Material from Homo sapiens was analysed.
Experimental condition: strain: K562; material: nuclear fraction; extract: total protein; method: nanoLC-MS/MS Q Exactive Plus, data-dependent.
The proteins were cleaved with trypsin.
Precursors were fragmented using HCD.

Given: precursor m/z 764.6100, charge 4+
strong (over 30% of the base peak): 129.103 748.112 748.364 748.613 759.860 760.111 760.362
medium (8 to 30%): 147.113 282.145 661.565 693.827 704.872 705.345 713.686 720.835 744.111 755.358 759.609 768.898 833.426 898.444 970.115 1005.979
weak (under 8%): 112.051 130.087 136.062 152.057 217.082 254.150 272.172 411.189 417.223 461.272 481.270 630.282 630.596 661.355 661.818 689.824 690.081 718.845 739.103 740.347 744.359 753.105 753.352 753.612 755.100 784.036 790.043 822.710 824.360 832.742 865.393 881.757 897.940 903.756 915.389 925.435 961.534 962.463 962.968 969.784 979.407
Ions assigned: 147.113 y1 +K | 461.272 y4 +TNV | 705.345 y6 +DE | 417.223 y7(2+) +K | 961.534 y8 +K | 481.270 y8(2+) | 661.355 y12(2+) | 704.872 y13(2+) +S | 768.898 y14(2+) +Q | 897.940 y16(2+) +EE | 962.463 y17(2+) +E | 1005.979 y18(2+) +S | 713.686 y19(3+) +K | 824.360 b14(2+) | 822.710 b22(3+) | 129.103 y1-H2O | 130.087 y1-NH3 | 282.145 b3-NH3 | 411.189 b4-NH3 | 760.111 prec-H2O(4+) | 760.362 prec-NH3(4+) | 898.444 y16(2+) iso1 | 962.968 y17(2+) iso1
Leading candidate: QAVEMKN(+0.98)DKSEEEQSSSSVKKDETNVK (45%); else Q(+0.98)AVEMKNDKSEEEQSSSSVKKDETNVK (35%); else QAVEMKNDKSEEEQSSSSVKKDETNVK as its M+1 isotope (5%)
Source protein: Heterogeneous nuclear ribonucleoproteins C1/C2 (HNRNPC, P07910)
Protein positions: 224-250
Observed mass: 3054.411 Da